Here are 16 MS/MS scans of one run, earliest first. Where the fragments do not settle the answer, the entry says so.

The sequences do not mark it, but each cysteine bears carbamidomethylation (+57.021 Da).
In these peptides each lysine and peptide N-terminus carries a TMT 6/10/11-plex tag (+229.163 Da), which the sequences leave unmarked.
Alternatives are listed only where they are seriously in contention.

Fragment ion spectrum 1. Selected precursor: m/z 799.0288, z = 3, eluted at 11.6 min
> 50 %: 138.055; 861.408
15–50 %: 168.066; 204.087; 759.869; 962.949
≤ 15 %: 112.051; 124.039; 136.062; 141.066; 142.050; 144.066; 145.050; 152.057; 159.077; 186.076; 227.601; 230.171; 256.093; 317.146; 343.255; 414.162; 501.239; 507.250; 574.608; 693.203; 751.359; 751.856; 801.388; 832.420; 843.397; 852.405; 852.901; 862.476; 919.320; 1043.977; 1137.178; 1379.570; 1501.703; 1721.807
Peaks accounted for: HexNAc fragment 138.055, HexNAc fragment 144.066, HexNAc-2H2O 168.066, HexNAc-H2O 186.076, HexNAc 204.087, whole tag 230.171, b1 343.255, Y1^3 574.608, Y0^2 759.869, b5 832.420, Y1^2 861.408, Y2^2 962.949, Y3^2 1043.977, Y1 1721.807
Top hit: ISQNCHNSSSR plus an N-glycan near 876 Da; its composition is open (90%)

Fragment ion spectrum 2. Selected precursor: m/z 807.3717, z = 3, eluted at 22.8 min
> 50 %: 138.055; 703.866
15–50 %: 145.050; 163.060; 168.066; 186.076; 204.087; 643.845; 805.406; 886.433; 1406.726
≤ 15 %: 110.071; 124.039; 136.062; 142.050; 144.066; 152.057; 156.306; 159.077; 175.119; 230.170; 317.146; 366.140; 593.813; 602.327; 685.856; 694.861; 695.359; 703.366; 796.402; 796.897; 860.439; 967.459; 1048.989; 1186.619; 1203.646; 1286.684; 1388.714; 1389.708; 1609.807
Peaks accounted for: imm H 110.071, HexNAc fragment 138.055, HexNAc fragment 144.066, HexNAc-2H2O 168.066, y1 175.119, HexNAc-H2O 186.076, HexNAc 204.087, whole tag 230.170, HexHexNAc 366.140, Y0^2 602.327, y6-H2O 695.359, Y1^2 703.866, Y2^2 805.406, y7 860.439, Y3^2 886.433, Y4^2 967.459, Y0 1203.646, Y1 1406.726, Y2 1609.807
Top hit: NFSSHINR plus an N-glycan near 1216 Da; its composition is open (90%)

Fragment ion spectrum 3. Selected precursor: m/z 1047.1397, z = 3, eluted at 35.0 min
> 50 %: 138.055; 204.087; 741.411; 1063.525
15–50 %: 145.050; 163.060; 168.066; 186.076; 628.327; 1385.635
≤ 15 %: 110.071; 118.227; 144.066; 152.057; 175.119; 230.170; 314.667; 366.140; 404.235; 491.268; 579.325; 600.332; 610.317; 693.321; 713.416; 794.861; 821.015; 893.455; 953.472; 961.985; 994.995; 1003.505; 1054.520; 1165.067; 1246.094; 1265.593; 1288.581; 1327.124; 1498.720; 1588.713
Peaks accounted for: imm H 110.071, HexNAc fragment 138.055, HexNAc fragment 144.066, HexNAc-2H2O 168.066, y1 175.119, HexNAc-H2O 186.076, HexNAc 204.087, whole tag 230.170, b4^2 314.667, HexHexNAc 366.140, b2 404.235, b3 491.268, a4 600.332, b4-H2O 610.317, b4 628.327, a5 713.416, b5 741.411, Y0^2 961.985, Y1^2 1063.525, Y2^2 1165.067, Y3^2 1246.094, Y4^2 1327.124
Top hit: SSSHLPPSSYFNASGR, glycosylated (about 1216 Da of glycan, composition uncertain) (90%)

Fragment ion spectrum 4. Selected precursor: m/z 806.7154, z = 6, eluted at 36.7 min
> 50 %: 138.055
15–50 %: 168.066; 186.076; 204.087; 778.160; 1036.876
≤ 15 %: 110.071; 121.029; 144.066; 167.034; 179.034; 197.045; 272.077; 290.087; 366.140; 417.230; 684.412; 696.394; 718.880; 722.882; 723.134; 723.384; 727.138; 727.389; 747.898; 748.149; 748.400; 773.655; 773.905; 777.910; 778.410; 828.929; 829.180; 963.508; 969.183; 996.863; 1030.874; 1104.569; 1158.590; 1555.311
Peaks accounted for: imm H 110.071, HexNAc fragment 138.055, HexNAc fragment 144.066, HexNAc-2H2O 168.066, HexNAc-H2O 186.076, HexNAc 204.087, NeuGc-H2O 290.087, HexHexNAc 366.140, b5^2 417.230, y9^2 684.412, b4 696.394, Y0^4 727.138, Y0^4 M+1 727.389, Y1^4 777.910, Y1^4 M+1 778.160, Y1^4 M+2 778.410, y14^2 963.508, Y0^3 969.183, Y1^3 1036.876, Y2^3 1104.569, Y3^3 1158.590
Top hit: HSIEHFNNNTDHSHLFTLRK carrying about 1930 Da of N-glycan of unsettled composition (90%)

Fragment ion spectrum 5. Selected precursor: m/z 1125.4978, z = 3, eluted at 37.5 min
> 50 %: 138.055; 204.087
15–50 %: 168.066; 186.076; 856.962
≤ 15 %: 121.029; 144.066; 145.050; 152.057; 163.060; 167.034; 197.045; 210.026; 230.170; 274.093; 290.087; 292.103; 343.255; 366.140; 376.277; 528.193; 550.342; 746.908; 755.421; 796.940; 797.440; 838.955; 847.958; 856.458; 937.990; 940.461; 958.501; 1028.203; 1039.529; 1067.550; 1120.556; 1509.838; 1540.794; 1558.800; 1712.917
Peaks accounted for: HexNAc fragment 138.055, HexNAc fragment 144.066, HexNAc-2H2O 168.066, HexNAc-H2O 186.076, HexNAc 204.087, whole tag 230.170, b1 343.255, HexHexNAc 366.140, y1 376.277, Hex2HexNAc 528.193, y3 550.342, Y0^2 755.421, Y1^2 856.962, y6 940.461, Y2^2 958.501, Y3^2 1039.529, Y4^2 1120.556, Y0 1509.838, Y1 1712.917
Top hit: LNITCESSK, glycosylated (about 1865 Da of glycan, composition uncertain) (90%)

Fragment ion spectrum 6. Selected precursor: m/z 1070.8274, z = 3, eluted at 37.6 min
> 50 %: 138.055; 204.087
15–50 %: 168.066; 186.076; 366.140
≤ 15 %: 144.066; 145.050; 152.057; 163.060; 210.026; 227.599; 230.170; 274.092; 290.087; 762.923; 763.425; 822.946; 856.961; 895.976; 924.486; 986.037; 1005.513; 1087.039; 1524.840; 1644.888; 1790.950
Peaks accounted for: none made
Top hit: no reliable match

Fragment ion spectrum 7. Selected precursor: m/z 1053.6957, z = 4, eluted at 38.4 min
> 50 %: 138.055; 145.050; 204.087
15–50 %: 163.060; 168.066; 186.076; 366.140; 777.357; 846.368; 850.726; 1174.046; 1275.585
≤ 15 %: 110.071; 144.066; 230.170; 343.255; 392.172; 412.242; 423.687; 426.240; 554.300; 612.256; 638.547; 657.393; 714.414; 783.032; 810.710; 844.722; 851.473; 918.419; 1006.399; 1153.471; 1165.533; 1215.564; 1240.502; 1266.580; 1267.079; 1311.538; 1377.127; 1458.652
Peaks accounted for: imm H 110.071, HexNAc fragment 138.055, HexNAc fragment 144.066, HexNAc-2H2O 168.066, HexNAc-H2O 186.076, HexNAc 204.087, whole tag 230.170, b1 343.255, HexHexNAc 366.140, y3 392.172, y7^2 423.687, b5^2 426.240, b8^2 554.300, y5 612.256, b3 657.393, b4 714.414, Y0^3 783.032, y7 846.368, Y1^3 850.726, b5 851.473, Y2^3 918.419, y8 1006.399, y9 1153.471, Y0^2 1174.046, y10 1240.502, Y1^2 1275.585, y11 1311.538, Y2^2 1377.127
Top hit: IWQGHANASFCPHGYGCR with an N-glycan of about 1865 Da, composition not settled (90%)

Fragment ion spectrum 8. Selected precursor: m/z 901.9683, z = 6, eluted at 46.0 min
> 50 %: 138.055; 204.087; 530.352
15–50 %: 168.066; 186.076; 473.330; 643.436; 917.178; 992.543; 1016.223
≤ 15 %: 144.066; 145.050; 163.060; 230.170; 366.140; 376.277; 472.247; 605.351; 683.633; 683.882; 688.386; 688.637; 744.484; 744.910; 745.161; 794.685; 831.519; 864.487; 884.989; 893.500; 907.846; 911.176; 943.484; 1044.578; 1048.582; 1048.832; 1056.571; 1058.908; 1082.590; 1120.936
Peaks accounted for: none made
Top hit: none found

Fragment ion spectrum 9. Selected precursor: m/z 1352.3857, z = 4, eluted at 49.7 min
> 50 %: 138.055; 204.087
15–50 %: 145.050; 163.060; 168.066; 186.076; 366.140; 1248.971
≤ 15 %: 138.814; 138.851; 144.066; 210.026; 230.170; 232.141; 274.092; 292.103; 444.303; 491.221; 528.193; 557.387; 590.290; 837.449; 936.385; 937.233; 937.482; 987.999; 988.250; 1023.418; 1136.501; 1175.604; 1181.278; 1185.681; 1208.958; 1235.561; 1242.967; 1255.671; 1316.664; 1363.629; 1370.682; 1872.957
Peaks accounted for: HexNAc fragment 138.055, HexNAc fragment 144.066, HexNAc-2H2O 168.066, HexNAc-H2O 186.076, HexNAc 204.087, whole tag 230.170, y2 232.141, HexHexNAc 366.140, b2 444.303, y5 491.221, Hex2HexNAc 528.193, b3 557.387, y6 590.290, y9 936.385, y10 1023.418, y11 1136.501, Y0^3 1181.278, y12 1235.561, Y1^3 1248.971, Y2^3 1316.664, y13 1363.629, Y3^3 1370.682, Y1^2 1872.957
Top hit: TLLGYYNQSKGGSHTIQVISGCEVGSDGR with an N-glycan of about 1865 Da, composition not settled (90%)

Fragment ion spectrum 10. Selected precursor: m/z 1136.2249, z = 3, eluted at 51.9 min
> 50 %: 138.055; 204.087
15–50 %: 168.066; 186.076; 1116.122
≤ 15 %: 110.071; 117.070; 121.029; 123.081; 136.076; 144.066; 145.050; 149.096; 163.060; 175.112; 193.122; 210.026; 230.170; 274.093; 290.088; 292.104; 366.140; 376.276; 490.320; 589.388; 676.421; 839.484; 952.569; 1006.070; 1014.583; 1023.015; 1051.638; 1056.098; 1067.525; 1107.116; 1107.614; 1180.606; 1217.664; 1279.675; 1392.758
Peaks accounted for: imm Y 136.076, HexNAc fragment 138.055, HexNAc fragment 144.066, HexNAc-2H2O 168.066, HexNAc-H2O 186.076, HexNAc 204.087, whole tag 230.170, HexHexNAc 366.140, y1 376.276, y2 490.320, y3 589.388, y4 676.421, y5 839.484, y6 952.569, Y0^2 1014.583, y7 1051.638, Y1^2 1116.122, Y2^2 1217.664
Top hit: ANYTGQIVLYSVNK, glycosylated (about 1379 Da of glycan, composition uncertain) (90%)

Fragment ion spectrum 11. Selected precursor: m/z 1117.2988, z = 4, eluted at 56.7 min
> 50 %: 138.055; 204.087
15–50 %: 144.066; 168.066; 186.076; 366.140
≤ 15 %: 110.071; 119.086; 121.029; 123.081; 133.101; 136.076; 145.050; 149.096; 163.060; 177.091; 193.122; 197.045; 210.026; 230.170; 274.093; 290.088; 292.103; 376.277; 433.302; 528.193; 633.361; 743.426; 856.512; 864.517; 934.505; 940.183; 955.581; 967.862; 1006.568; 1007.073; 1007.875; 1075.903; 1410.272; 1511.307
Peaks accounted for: imm H 110.071, imm Y 136.076, HexNAc fragment 138.055, HexNAc fragment 144.066, HexNAc-2H2O 168.066, HexNAc-H2O 186.076, HexNAc 204.087, whole tag 230.170, HexHexNAc 366.140, y1 376.277, Hex2HexNAc 528.193, b5 743.426, b6 856.512, y5 864.517, Y0^3 940.183, b7 955.581, Y1^3 1007.875, Y1^2 1511.307
Top hit: QTQVGIVQYGANVTHEFNLNK with an N-glycan of about 1648 Da, composition not settled (90%)

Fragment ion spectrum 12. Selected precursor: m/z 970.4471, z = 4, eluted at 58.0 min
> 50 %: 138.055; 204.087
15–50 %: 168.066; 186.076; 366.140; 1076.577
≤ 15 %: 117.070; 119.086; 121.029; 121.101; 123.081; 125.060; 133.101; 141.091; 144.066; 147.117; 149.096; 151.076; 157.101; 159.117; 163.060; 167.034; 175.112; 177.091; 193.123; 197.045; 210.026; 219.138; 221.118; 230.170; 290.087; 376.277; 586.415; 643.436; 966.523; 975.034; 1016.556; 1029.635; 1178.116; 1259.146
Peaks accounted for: HexNAc fragment 138.055, HexNAc fragment 144.066, HexNAc-2H2O 168.066, HexNAc-H2O 186.076, HexNAc 204.087, whole tag 230.170, NeuGc-H2O 290.087, HexHexNAc 366.140, y1 376.277, y3 586.415, y4 643.436, Y0^2 975.034, y7 1029.635, Y1^2 1076.577, Y2^2 1178.116, Y3^2 1259.146
Top hit: NSTLCDLCIGPLK carrying about 1930 Da of N-glycan of unsettled composition (90%)

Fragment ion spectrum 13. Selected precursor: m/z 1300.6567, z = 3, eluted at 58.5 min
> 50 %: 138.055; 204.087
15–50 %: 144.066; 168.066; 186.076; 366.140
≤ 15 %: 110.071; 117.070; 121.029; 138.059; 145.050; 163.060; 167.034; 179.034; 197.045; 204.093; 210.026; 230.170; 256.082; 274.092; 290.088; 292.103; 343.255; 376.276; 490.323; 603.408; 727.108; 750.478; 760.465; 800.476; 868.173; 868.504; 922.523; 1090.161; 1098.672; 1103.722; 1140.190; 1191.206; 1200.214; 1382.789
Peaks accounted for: HexNAc fragment 138.055, HexNAc fragment 144.066, HexNAc-2H2O 168.066, HexNAc-H2O 186.076, HexNAc 204.087, whole tag 230.170, b1 343.255, HexHexNAc 366.140, y1 376.276, b2 490.323, b3 603.408, b4 750.478, Y1^3 800.476, Y2^3 868.173, Y2^3 M+1 868.504, Y0^2 1098.672, y6 1103.722, Y1^2 1200.214, Y3^2 1382.789
Top hit: IFIFNQTGIEAKK with an N-glycan of about 1703 Da, composition not settled, taking the precursor as the M+1 isotope peak (90%)

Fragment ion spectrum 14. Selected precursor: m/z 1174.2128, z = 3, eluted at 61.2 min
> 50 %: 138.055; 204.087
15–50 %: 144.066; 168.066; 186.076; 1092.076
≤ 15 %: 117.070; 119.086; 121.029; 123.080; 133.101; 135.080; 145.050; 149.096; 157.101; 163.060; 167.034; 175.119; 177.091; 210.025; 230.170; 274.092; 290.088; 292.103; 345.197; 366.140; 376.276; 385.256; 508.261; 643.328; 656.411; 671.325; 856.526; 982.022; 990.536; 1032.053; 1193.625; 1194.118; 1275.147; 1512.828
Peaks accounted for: HexNAc fragment 138.055, HexNAc fragment 144.066, HexNAc-2H2O 168.066, y1 175.119, HexNAc-H2O 186.076, HexNAc 204.087, whole tag 230.170, b1 345.197, HexHexNAc 366.140, y3 385.256, b2 508.261, a3 643.328, y6 656.411, b3 671.325, y8 856.526, Y0^2 990.536, Y1^2 1092.076, Y2^2 1193.625, Y2^2 M+1 1194.118
Top hit: DYYPINESLASLPLR carrying about 1541 Da of N-glycan of unsettled composition (90%)

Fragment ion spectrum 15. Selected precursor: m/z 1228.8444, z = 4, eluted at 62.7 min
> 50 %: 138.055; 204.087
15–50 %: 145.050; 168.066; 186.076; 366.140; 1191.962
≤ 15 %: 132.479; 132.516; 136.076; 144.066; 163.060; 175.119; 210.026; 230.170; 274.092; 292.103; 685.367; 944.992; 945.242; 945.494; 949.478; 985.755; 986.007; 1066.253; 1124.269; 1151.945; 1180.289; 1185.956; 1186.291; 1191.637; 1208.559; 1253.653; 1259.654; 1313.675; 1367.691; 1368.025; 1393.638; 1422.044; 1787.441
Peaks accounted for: imm Y 136.076, HexNAc fragment 138.055, HexNAc fragment 144.066, HexNAc-2H2O 168.066, y1 175.119, HexNAc-H2O 186.076, HexNAc 204.087, whole tag 230.170, HexHexNAc 366.140, y5 685.367, Y2^4 944.992, Y2^4 M+1 945.242, Y2^4 M+2 945.494, y7 949.478, Y0^3 1124.269, Y1^3 1191.962, y10 1208.559, Y2^3 1259.654, Y3^3 1313.675, Y4^3 1367.691, Y4^3 M+1 1368.025, y12 1393.638, Y1^2 1787.441
Top hit: LRPLFNKSFESTVGQGSDTYSYIFR, glycosylated (about 1541 Da of glycan, composition uncertain), taking the precursor as the M+1 isotope peak (90%)

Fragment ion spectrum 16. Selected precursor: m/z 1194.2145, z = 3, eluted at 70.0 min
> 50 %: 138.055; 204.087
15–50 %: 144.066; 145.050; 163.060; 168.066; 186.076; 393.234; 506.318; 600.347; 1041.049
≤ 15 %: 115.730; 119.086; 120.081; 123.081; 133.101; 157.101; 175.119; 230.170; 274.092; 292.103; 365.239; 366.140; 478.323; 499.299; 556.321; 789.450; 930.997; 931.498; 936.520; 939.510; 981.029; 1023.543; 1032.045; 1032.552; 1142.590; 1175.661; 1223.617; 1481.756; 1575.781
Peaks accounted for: imm F 120.081, HexNAc fragment 138.055, HexNAc fragment 144.066, HexNAc-2H2O 168.066, y1 175.119, HexNAc-H2O 186.076, HexNAc 204.087, whole tag 230.170, a1 365.239, HexHexNAc 366.140, b1 393.234, a2 478.323, y4 499.299, b2 506.318, y5 600.347, b4 789.450, b5 936.520, Y0^2 939.510, Y1^2 1041.049, Y2^2 1142.590, Y3^2 1223.617
Top hit: YLPWFLNDTPNIR plus an N-glycan near 1703 Da; its composition is open (90%)

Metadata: Taxon: Mus musculus. RIPA lysis, acetone precipitation, reduction/alkylation, trypsin digestion, TMT11plex labelling per tissue (5 male, 5 female, pooled reference), ZIC-HILIC glycopeptide enrichment; nanoLC on Aurora column, Orbitrap Exploris 240, positive DDA, stepped HCD for glycopeptides. Experimental condition: strain: C57BL/6N; material: small intestine; extract: glycopeptide enriched (ZIC-HILIC); sex: 5 male and 5 female mice plus pooled reference in one TMT set. The enzyme used for digestion was trypsin. The fragmentation method was HCD, and the measurements were made on Orbitrap Exploris 240.